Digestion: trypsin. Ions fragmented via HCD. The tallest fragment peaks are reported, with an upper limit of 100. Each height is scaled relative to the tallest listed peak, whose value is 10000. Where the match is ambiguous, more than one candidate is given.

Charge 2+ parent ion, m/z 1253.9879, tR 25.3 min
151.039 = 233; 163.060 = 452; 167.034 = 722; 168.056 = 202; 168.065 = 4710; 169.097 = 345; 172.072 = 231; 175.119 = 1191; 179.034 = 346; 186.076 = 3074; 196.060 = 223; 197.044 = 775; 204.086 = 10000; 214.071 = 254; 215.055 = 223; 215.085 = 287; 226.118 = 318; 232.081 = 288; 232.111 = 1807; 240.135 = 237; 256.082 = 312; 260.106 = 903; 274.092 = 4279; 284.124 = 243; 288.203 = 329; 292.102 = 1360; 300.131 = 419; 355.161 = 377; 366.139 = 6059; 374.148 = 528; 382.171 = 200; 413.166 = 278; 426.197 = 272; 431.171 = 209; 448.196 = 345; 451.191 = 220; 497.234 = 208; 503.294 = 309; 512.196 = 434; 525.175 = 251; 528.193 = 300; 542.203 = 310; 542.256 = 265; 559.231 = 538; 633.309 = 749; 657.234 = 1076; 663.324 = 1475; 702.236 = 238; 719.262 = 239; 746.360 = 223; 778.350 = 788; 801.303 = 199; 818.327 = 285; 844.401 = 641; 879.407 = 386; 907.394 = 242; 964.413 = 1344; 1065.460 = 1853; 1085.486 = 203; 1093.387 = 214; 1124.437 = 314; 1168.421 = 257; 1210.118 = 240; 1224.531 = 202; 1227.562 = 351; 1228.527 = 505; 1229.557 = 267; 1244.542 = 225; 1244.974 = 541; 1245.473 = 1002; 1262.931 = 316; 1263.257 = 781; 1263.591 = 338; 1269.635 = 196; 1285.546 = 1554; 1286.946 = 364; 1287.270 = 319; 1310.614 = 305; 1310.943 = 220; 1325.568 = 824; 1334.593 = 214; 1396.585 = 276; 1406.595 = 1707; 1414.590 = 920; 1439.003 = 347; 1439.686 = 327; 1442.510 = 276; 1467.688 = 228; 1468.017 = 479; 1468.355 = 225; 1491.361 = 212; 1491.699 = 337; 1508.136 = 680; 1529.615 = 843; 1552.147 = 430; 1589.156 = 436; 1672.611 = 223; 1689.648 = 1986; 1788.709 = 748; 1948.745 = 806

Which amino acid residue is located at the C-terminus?
R, arginine.

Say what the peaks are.
y1 at 175.119 | a2 at 232.111 | b2 at 260.106 | y2 at 288.203 | int NGQ at 300.131 | b3 at 374.148 | b4 at 431.171 | y4 at 503.294 | b5-NH3 at 542.203 | b5 at 559.231 | y5 at 663.324 | b6-NH3 at 702.236 | b6 at 719.262 | y6 at 778.350 | b7-NH3 at 801.303 | b7 at 818.327 | y7 at 907.394 | y8 at 964.413 | y9 at 1065.460 | b9 at 1093.387 | y19++ at 1124.437 | y10 at 1228.527 | precursor-H2O++ at 1244.974 | precursor-NH3++ at 1245.473 | y11 at 1285.546 | y12-H2O at 1396.585 | y12 at 1414.590 | b12 at 1442.510 | y13 at 1529.615 | y14-NH3 at 1672.611 | y14 at 1689.648 | y15 at 1788.709 | y16 at 1948.745

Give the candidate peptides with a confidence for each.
{"C[Carbamidomethyl]VNGQC[Carbamidomethyl]VC[Carbamidomethyl]DEGYTGEDC[Carbamidomethyl]SQLR": "99%"}

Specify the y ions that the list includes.
y1, y2, y4, y5, y6, y7, y8, y9, y10, y11, y12, y13, y14, y15, y16 and y19.